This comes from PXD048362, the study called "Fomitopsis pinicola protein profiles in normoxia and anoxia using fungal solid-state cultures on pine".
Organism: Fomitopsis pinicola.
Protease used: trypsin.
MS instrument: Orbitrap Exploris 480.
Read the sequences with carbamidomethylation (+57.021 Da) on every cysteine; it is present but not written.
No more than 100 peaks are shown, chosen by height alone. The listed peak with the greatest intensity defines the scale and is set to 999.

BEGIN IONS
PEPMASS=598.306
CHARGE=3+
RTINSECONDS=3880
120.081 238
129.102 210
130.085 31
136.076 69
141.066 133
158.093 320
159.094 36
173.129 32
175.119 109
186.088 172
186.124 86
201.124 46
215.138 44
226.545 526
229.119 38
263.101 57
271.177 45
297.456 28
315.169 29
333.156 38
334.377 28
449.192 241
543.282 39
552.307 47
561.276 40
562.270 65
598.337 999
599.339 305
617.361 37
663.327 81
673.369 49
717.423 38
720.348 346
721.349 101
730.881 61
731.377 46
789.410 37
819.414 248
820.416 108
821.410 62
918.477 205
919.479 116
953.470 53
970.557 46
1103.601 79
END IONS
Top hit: NAFDLEGKVVGTIGCGR - 0.99
Mods: only the fixed ones | Formula: C76H125N23O25S | Cleavages seen: 11 of 16 | Protein match: Formate dehydrogenase (FOMPIDRAFT_1039841, S8G416) | Location: 156-172 | Precursor neutral mass: 1791.896 Da | Order not fixed by the main ion series: N1-A2, L5-E6, G7-K8, G14-G16
Fragment ions: immonium F at 120.081 | a2 at 158.093 | a2+i at 159.094 | y1 at 175.119 | b2 at 186.088 | internal-GK at 186.124 | internal-DL-CO at 201.124 | internal-TI at 215.138 | internal-DL at 229.119 | internal-FD at 263.101 | internal-EGK at 315.169 | b3 at 333.156 | y4 at 449.192 | y11^2 at 552.307 | y5 at 562.270 | y6 at 663.327 | y13^2 at 673.369 | y7 at 720.348 | y7+i at 721.349 | y14^2 at 730.881 | y14^2+i at 731.377 | y8 at 819.414 | y8+i at 820.416 | y9 at 918.477 | y9+i at 919.479 | y11 at 1103.601